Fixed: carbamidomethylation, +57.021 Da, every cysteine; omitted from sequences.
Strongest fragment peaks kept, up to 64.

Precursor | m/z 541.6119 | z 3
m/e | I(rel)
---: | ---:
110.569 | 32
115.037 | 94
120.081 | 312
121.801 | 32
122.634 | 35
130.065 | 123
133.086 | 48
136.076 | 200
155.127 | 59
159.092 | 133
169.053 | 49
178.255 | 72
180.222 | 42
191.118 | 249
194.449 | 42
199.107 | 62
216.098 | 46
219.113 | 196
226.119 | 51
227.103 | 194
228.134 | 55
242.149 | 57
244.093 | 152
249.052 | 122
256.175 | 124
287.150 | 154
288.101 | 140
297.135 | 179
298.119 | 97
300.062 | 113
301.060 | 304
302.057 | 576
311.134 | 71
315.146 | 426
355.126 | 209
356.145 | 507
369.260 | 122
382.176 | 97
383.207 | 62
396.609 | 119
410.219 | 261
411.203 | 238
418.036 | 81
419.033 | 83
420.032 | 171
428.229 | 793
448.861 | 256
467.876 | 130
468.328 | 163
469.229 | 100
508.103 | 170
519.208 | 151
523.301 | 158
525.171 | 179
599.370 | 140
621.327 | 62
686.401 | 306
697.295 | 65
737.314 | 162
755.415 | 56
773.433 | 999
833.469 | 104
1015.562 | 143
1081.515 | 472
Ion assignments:
  155.13 y1 +K(+8.01)
  256.18 y2 +T
  369.26 y3 +L
  468.33 y4 +V
  599.37 y5 +M
  686.40 y6 +S
  773.43 y7 +S
  1015.56 y9 +EI
  621.33 y11++ +PE
  219.11 b2 +AF
  382.18 b3 +Y
  737.31 b6 +PEE
  755.42 y7-H2O
  191.12 a2
  356.15 internal PEE
  469.23 internal PEEI
  519.21 internal YPEE
  120.08 imm F
  136.08 imm Y
Assignment: AFYPEEISSMVLTK(+8.01) - 99%
Molecular formula: C68[13C]6H115N13[15N]2O23S; Theoretical neutral mass: 1621.8153 Da; Error: -0.9 ppm; Matched intensity: 37%

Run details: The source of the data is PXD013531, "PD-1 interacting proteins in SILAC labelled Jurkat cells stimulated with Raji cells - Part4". The sample under study is from Homo sapiens. The sample: strain: Jurkat T cells with heavy-labelled Raji B cells; material: PD-1-OST affinity-purified complexes from cell lysate; extract: Strep-Tactin affinity purification. Enzymatic digestion was performed using trypsin. Instrument of acquisition: Orbitrap Fusion Lumos. Fragment peaks have been charge-reduced to 1+ wherever their charge could be determined.